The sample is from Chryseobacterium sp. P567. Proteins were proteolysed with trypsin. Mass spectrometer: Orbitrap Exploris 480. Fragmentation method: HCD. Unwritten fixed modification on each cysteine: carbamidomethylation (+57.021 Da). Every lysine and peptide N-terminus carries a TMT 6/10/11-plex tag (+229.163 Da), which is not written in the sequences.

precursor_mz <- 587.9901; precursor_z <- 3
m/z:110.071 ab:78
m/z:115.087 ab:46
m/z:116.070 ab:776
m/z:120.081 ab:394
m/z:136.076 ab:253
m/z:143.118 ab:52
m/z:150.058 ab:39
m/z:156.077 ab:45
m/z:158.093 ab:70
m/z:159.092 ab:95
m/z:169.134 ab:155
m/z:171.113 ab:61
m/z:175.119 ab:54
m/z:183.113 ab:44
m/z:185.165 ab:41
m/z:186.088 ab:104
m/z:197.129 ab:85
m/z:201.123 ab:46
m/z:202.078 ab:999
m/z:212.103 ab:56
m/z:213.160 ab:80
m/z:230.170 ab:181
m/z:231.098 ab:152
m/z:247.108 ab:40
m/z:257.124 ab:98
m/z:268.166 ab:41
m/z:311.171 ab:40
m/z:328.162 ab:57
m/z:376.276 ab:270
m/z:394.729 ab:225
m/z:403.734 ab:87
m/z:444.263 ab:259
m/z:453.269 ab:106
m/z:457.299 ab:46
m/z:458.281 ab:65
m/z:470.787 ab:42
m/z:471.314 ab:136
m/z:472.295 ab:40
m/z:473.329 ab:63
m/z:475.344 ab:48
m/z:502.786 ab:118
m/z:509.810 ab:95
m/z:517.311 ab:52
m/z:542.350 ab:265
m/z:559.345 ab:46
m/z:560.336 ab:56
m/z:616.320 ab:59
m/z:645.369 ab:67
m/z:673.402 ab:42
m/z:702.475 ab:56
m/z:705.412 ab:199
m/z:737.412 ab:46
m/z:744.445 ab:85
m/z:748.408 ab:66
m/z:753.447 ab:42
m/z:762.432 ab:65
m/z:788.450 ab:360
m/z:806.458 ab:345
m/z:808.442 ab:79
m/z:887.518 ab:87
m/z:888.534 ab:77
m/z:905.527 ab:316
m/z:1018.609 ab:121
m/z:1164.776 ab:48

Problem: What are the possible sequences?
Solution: GALAYTVIVAANASDP (almost certain)

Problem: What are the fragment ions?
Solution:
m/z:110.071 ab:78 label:?
m/z:115.087 ab:46 label:?
m/z:116.070 ab:776 label:y1
m/z:120.081 ab:394 label:?
m/z:136.076 ab:253 label:imm. Y
m/z:143.118 ab:52 label:?
m/z:150.058 ab:39 label:?
m/z:156.077 ab:45 label:?
m/z:158.093 ab:70 label:?
m/z:159.092 ab:95 label:?
m/z:169.134 ab:155 label:?
m/z:171.113 ab:61 label:?
m/z:175.119 ab:54 label:?
m/z:183.113 ab:44 label:?
m/z:185.165 ab:41 label:?
m/z:186.088 ab:104 label:?
m/z:197.129 ab:85 label:?
m/z:201.123 ab:46 label:?
m/z:202.078 ab:999 label:?
m/z:212.103 ab:56 label:?
m/z:213.160 ab:80 label:?
m/z:230.170 ab:181 label:cleaved tag
m/z:231.098 ab:152 label:y2
m/z:247.108 ab:40 label:?
m/z:257.124 ab:98 label:int. AAN
m/z:268.166 ab:41 label:?
m/z:311.171 ab:40 label:?
m/z:328.162 ab:57 label:int. AANA
m/z:376.276 ab:270 label:?
m/z:394.729 ab:225 label:?
m/z:403.734 ab:87 label:?
m/z:444.263 ab:259 label:?
m/z:453.269 ab:106 label:?
m/z:457.299 ab:46 label:?
m/z:458.281 ab:65 label:?
m/z:470.787 ab:42 label:?
m/z:471.314 ab:136 label:b3
m/z:472.295 ab:40 label:?
m/z:473.329 ab:63 label:?
m/z:475.344 ab:48 label:?
m/z:502.786 ab:118 label:?
m/z:509.810 ab:95 label:?
m/z:517.311 ab:52 label:?
m/z:542.350 ab:265 label:b4
m/z:559.345 ab:46 label:?
m/z:560.336 ab:56 label:?
m/z:616.320 ab:59 label:?
m/z:645.369 ab:67 label:?
m/z:673.402 ab:42 label:?
m/z:702.475 ab:56 label:?
m/z:705.412 ab:199 label:b5
m/z:737.412 ab:46 label:?
m/z:744.445 ab:85 label:?
m/z:748.408 ab:66 label:?
m/z:753.447 ab:42 label:?
m/z:762.432 ab:65 label:?
m/z:788.450 ab:360 label:b6-H2O
m/z:806.458 ab:345 label:b6
m/z:808.442 ab:79 label:?
m/z:887.518 ab:87 label:b7-H2O
m/z:888.534 ab:77 label:?
m/z:905.527 ab:316 label:b7
m/z:1018.609 ab:121 label:b8
m/z:1164.776 ab:48 label:?

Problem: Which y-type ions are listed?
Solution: y1 and y2.